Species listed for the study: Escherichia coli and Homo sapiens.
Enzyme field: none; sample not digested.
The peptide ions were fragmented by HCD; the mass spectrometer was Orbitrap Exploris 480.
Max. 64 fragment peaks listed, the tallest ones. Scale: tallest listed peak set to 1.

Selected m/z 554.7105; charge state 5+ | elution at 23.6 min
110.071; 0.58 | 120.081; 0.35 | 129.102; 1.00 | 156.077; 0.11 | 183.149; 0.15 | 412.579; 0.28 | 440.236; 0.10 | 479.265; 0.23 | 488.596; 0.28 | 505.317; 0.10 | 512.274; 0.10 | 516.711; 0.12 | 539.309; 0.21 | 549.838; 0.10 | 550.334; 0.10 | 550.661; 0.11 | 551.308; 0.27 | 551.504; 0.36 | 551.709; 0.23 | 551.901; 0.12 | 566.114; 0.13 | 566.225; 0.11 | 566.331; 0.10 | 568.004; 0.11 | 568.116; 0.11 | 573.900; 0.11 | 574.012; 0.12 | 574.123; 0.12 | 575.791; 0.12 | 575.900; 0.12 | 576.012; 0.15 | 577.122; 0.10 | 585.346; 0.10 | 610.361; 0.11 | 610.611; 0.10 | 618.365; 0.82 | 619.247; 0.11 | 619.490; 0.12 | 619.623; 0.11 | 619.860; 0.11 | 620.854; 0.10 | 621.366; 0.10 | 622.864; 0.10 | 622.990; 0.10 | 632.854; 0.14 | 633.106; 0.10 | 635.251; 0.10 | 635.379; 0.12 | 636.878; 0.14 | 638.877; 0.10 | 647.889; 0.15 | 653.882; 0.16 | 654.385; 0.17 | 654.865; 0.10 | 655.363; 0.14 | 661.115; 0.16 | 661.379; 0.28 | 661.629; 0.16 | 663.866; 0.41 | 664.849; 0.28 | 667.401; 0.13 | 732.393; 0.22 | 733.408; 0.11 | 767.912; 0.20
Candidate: KNSQKIDRLDGAHAPELTKKVQRH
Confidence: 0.90
Competing matches: none
Monoisotopic mass: 2768.5158 Da | Share of listed intensity explained: 41% | Taxon: Homo sapiens | Order taken from the database: K1-A12, P15-E16, L17-K19, Q22-R23
Ion assignments: y1 +H at 156.077, y3 +QR at 440.236, y4 +V at 539.309, y5 +K at 667.401, y8^2+ +LTK at 505.317, y10^2+ +PE at 618.365, y10^3+ at 412.579, y11^2+ +A at 653.882, b12^2+ at 663.866, b13^2+ +H at 732.393, b13^3+ at 488.596, b14^2+ +A at 767.912, b14^3+ at 512.274, p-NH3^5+ at 551.308, imm(H) at 110.071, p-NH3^5+ M+1 at 551.504, p-NH3^5+ M+2 at 551.709, y11^2+ M+1 at 654.385